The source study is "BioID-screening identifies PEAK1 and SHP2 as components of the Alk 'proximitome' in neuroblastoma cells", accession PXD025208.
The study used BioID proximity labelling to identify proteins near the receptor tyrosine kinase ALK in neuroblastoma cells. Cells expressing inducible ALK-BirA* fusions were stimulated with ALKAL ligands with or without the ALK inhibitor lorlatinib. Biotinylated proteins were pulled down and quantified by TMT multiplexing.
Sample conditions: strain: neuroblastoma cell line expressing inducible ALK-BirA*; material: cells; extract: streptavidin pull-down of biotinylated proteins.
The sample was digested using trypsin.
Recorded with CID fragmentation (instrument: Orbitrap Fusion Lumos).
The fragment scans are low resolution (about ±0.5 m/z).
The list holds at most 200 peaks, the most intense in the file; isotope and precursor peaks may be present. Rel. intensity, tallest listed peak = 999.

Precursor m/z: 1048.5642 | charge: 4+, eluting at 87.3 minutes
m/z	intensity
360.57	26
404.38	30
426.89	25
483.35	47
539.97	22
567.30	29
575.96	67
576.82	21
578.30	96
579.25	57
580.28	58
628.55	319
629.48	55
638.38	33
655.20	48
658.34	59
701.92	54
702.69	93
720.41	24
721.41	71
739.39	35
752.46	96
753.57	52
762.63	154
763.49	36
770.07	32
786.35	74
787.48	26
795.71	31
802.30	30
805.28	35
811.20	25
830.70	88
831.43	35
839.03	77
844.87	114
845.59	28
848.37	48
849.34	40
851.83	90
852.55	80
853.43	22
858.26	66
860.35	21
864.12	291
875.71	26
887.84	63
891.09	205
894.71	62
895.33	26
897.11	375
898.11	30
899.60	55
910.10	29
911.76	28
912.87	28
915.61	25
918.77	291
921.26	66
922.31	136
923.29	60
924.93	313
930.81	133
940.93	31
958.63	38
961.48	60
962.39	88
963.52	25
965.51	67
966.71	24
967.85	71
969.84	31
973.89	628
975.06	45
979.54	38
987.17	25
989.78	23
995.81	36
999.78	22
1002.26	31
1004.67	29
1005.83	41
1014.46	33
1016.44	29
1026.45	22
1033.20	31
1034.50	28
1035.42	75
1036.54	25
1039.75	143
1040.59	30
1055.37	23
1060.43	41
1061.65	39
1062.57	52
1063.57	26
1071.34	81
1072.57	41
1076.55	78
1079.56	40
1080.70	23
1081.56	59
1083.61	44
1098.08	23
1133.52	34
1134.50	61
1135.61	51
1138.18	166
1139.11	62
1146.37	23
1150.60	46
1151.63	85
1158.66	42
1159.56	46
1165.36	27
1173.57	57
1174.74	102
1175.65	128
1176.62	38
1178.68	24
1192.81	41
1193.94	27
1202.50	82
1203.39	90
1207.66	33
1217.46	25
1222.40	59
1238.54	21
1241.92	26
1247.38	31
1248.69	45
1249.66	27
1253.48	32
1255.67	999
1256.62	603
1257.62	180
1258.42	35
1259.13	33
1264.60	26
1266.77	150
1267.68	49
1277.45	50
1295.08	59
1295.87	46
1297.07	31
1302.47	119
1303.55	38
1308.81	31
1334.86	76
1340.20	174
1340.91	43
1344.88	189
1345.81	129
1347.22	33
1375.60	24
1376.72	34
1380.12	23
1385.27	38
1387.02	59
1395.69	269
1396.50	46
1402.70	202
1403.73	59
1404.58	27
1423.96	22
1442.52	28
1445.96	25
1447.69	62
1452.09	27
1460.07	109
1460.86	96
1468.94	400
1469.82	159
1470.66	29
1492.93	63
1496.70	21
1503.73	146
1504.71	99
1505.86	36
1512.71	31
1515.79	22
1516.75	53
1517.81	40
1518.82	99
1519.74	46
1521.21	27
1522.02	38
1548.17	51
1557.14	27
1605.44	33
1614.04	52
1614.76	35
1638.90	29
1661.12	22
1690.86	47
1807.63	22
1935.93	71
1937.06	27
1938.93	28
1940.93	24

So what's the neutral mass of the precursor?
4190.228 Da, which is the difference m/z − 1.00728 multiplied by 4.

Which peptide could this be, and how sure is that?
(tmtpro)-VYATILNAGTNTDGFK(tmtpro)EQGVTFPSGDIQEQLIR [confident]

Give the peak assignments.
404.38 b1 | 567.30 b2 | 628.55 y11(2+) | 638.38 b3 | 658.34 y5 | 739.39 b4 | 752.46 y13(2+) | 762.63 b12(2+) | 786.35 y6 | 787.48 y6 iso1 | 830.70 y15(2+) | 851.83 y20(3+) | 852.55 b5 | 853.43 b5 iso1 | 899.60 y7 | 965.51 b6 | 966.71 b6 iso1 | 1071.34 y9 | 1079.56 b7 | 1080.70 b7 iso1 | 1138.18 b16(2+) | 1150.60 b8 | 1151.63 y29(3+) | 1158.66 y10 | 1202.50 b17(2+) | 1207.66 b9 | 1255.67 y11 | 1256.62 y11 iso1 | 1266.77 b18(2+) | 1308.81 b10 | 1344.88 b20(2+) | 1395.69 b21(2+) | 1402.70 y12 | 1403.73 y12 iso1 | 1468.94 b22(2+) | 1503.73 y13 | 1504.71 y13 iso1 | 1638.90 b13

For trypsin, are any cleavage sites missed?
1, namely after K16.

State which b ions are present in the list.
b1, b2, b3, b4, b5, b6, b7, b8, b9, b10, b12, b13, b16, b17, b18, b20, b21 and b22.

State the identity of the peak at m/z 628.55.
The peak at m/z 628.55 comes from y11(2+), that is, the last 11 residues (PSGDIQEQLIR), charge 2+.

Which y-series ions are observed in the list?
y5, y6, y7, y9, y10, y11, y12, y13, y15, y20 and y29.